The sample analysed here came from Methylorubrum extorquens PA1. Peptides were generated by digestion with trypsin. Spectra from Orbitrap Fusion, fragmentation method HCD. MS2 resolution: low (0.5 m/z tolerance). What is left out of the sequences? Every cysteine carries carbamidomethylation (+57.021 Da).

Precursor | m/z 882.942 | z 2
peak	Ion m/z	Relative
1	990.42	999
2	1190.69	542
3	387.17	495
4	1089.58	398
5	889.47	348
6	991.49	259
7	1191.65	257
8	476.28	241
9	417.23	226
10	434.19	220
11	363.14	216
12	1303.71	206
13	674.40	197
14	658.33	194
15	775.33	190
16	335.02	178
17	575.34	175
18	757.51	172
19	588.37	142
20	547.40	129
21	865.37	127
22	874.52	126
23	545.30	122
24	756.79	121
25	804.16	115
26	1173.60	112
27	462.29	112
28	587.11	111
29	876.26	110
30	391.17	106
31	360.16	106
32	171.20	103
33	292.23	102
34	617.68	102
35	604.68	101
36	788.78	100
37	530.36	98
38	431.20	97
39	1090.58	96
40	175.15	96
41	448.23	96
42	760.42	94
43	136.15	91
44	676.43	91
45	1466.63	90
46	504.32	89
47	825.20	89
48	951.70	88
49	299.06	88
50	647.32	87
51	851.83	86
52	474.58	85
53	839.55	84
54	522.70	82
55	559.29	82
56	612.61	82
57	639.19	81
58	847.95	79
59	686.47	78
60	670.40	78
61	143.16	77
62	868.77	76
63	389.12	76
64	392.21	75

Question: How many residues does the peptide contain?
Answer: Peptide length = 17 residues.

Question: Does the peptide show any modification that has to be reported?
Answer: No, there is none to report.

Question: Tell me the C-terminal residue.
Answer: Arginine [R].

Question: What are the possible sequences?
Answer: VAAGYLTVTNTGTEPDR, 99%

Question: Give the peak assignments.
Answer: 175.15 (y1), 387.17 (y3), 674.40 (y6), 775.33 (y7), 889.47 (y8), 990.42 (y9), 1089.58 (y10), 545.30 (y10(2+)), 1190.69 (y11), 1303.71 (y12), 1466.63 (y13), 171.20 (b2), 299.06 (b4), 462.29 (b5), 575.34 (b6), 676.43 (b7), 1173.60 (y11-NH3), 658.33 (b7-H2O), 143.16 (a2), 434.19 (a5), 547.40 (a6), 136.15 (immonium Y), 991.49 (y9 M+1), 1090.58 (y10 M+1), 1191.65 (y11 M+1)